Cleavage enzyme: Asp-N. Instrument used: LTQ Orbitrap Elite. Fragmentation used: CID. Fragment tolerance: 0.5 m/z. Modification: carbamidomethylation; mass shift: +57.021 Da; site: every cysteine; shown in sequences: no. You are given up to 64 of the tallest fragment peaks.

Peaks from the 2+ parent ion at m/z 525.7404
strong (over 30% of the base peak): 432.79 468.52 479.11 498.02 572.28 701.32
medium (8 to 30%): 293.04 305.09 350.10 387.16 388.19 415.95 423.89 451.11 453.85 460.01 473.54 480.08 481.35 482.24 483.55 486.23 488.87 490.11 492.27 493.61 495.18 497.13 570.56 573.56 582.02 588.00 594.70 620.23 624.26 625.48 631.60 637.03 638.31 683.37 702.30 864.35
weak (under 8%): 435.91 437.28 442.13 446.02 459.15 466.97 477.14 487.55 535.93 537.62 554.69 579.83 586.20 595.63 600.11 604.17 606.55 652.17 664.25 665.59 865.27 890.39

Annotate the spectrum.
350.10 → b3
387.16 → y4
432.79 → y8^2+
451.11 → a4
468.52 → y9^2+
479.11 → b4
480.08 → b4 13C
572.28 → y6
664.25 → b6
701.32 → y7
702.30 → y7 13C
864.35 → y8
865.27 → y8 13C
890.39 → b8

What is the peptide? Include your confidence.
DAYEGKPEAA
How sure: 0.99
Alternatives: none found